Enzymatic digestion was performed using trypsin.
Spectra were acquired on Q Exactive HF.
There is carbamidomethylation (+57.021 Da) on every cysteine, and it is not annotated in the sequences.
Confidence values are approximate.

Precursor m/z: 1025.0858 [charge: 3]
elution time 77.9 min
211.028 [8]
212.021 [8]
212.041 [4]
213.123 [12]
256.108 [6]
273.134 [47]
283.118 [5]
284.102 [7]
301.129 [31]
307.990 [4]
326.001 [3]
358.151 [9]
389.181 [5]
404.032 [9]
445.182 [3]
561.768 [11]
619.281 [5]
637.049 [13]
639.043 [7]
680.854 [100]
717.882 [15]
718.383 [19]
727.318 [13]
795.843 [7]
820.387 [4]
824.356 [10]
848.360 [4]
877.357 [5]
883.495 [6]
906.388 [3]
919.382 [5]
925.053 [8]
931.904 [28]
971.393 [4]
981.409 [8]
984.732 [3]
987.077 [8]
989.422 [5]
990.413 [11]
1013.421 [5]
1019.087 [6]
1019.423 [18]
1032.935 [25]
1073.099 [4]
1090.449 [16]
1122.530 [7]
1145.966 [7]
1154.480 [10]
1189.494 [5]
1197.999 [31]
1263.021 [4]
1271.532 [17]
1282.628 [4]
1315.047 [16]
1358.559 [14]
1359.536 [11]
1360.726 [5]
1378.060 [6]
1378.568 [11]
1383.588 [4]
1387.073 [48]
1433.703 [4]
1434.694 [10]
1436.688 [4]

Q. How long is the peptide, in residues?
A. It has 28 residues.

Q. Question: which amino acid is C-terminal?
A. Arginine (R).

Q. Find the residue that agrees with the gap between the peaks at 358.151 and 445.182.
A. Subtraction gives 87.031, which matches the residue mass of serine (S) (87.032).

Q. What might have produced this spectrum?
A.
1. NWGSSFSQDSDSQGHSEDSERWSGSASR, near certain

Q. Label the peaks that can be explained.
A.
273.134  a2
283.118  b2-H2O
284.102  b2-NH3
301.129  b2
358.151  b3
445.182  b4
561.768  y10^2
619.281  y11^2
727.318  y13^2
795.843  y14^2
824.356  y15^2
877.357  b8-NH3
925.053  y26^3
931.904  y17^2
987.077  y27^3
989.422  y18^2
1019.087  prec-H2O^3
1019.423  prec-NH3^3
1032.935  y19^2
1090.449  y20^2
1122.530  y10
1145.966  y21-NH3^2
1154.480  y21^2
1197.999  y22^2
1263.021  y23-NH3^2
1271.532  y23^2
1315.047  y24^2
1358.559  y25^2
1378.060  y26-H2O^2
1378.568  y26-NH3^2
1387.073  y26^2